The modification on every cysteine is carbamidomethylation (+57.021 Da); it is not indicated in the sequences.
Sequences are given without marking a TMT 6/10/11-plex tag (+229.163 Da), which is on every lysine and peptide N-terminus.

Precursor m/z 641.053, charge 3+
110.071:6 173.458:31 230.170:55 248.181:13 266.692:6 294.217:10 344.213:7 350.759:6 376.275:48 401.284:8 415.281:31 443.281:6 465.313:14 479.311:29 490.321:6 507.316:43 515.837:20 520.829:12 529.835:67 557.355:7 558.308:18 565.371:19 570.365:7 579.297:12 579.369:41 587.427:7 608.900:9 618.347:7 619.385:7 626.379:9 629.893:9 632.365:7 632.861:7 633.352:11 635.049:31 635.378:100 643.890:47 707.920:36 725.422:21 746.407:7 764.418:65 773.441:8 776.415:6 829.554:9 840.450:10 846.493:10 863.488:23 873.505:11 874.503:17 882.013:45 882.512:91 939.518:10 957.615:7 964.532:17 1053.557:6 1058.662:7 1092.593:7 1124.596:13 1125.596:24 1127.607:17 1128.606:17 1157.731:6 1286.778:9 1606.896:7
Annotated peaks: tag ion = 230.17; b1 2+ = 294.22; b2 2+ = 350.76; y1 = 376.28; b3 2+ = 415.28; b4 2+ = 479.31; y2 = 507.32; b5-H2O 2+ = 520.83; b5 2+ = 529.84; b6-H2O 2+ = 570.37; b6 2+ = 579.37; b1 = 587.43; y3-NH3 = 618.35; prec-H2O 3+ = 635.05; y3 = 635.38; b7 2+ = 643.89; b8 2+ = 707.92; y4-H2O = 746.41; y4 = 764.42; b9 2+ = 773.44; b3 = 829.55; y5 = 863.49; b4 = 957.62; y6 = 964.53; b5 = 1058.66; y7 = 1092.59; b6 = 1157.73; b7 = 1286.78
Putative IDs: {"KLEQTVEQMK": "99%"}
Elemental formula: C76[13C]12H152N17[15N]3O24S
Intensity explained: 58%
Neutral mass: 1920.137 Da
Residues the ladder does not order: none

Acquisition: This one is from Homo sapiens. Conditions of this sample: material: sperm from semen; clinical group: normal. Proteins were digested with trypsin. Spectra from Orbitrap Fusion, fragmentation method HCD.